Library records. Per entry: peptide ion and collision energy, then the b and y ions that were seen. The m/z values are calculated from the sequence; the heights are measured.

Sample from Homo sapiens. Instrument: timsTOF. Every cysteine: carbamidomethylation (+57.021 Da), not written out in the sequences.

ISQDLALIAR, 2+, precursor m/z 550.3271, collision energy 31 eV
246.1561, 26 y2 | 329.1819, 39 b3 |
359.2401, 35 y3 | 444.2089, 41 b4 |
472.3242, 29 y4 | 543.3613, 84 y5 |
557.2930, 16 b5 | 628.3301, 27 b6 |
656.4454, 35 y6 | 771.4723, 100 y7 |
899.5309, 51 y8 | 986.5629, 70 y9

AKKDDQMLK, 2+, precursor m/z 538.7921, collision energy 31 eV
260.1969, 50 y2 | 391.2374, 55 y3 |
519.2960, 54 y4 | 634.3229, 79 y5 |
686.3468, 100 b6 | 749.3498, 78 y6 |
877.4448, 100 y7 | 930.4713, 55 b8

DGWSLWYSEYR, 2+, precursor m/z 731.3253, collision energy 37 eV
359.1350, 43 b3 | 446.1670, 42 b4 |
467.2249, 37 y3 | 554.2569, 59 y4 |
559.2511, 67 b5 | 717.3203, 90 y5 |
745.3304, 51 b6 | 903.3995, 100 y6 |
908.3937, 13 b7 | 1016.4836, 46 y7 |
1103.5156, 58 y8

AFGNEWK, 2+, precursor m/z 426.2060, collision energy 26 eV
333.1921, 74 y2 | 462.2347, 37 y3 |
576.2776, 27 y4 | 633.2991, 100 y5 |
780.3675, 29 y6

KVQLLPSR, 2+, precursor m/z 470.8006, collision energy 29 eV
356.2292, 19 b3 | 359.2037, 18 y3 |
469.3133, 14 b4 | 472.2878, 10 y4 |
582.3973, 17 b5 | 585.3719, 24 y5 |
713.4304, 100 y6 | 812.4988, 42 y7

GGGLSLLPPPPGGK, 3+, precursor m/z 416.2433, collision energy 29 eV
276.6606, 42 y6^2 | 325.1870, 42 y7^2 |
358.2085, 23 y4 | 455.2613, 100 y5 |
552.3140, 33 y6 | 598.3559, 29 b7 |
695.4086, 92 b8 | 792.4614, 11 b9

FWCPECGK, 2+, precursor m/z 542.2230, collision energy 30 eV
334.1550, 53 b2 | 364.1649, 74 y3 |
493.2075, 100 y4 | 494.1856, 18 b3 |
590.2603, 64 y5 | 750.2909, 85 y6 |
936.3702, 31 y7

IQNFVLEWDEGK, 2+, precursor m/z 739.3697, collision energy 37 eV
204.1343, 53 y2 | 242.1499, 44 b2 |
333.1768, 98 y3 | 356.1928, 61 b3 |
448.2038, 37 y4 | 503.2613, 48 b4 |
602.3297, 41 b5 | 634.2831, 100 y5 |
763.3257, 50 y6 | 876.4098, 27 y7 |
975.4782, 63 y8 | 1122.5466, 60 y9 |
1236.5895, 29 y10

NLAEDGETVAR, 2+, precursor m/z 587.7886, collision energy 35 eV
228.1343, 34 b2 | 299.1714, 14 b3 |
345.2245, 17 y3 | 446.2722, 42 y4 |
575.3148, 10 y5 | 632.3362, 38 y6 |
747.3632, 100 y7 | 876.4058, 34 y8 |
929.4211, 16 b9 | 947.4429, 24 y9

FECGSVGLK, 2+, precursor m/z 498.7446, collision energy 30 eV
277.1183, 59 b2 | 317.2183, 59 y3 |
503.3188, 21 y5 | 560.3402, 100 y6 |
720.3709, 52 y7 | 849.4135, 63 y8

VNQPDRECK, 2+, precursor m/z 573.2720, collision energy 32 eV
307.1435, 17 y2 | 342.1772, 16 b3 |
436.1860, 15 y3 | 554.2569, 9 b5 |
592.2872, 8 y4 | 707.3141, 17 y5 |
710.3580, 16 b6 | 804.3669, 100 y6 |
839.4006, 20 b7 | 932.4254, 13 y7 |
999.4313, 16 b8 | 1046.4684, 17 y8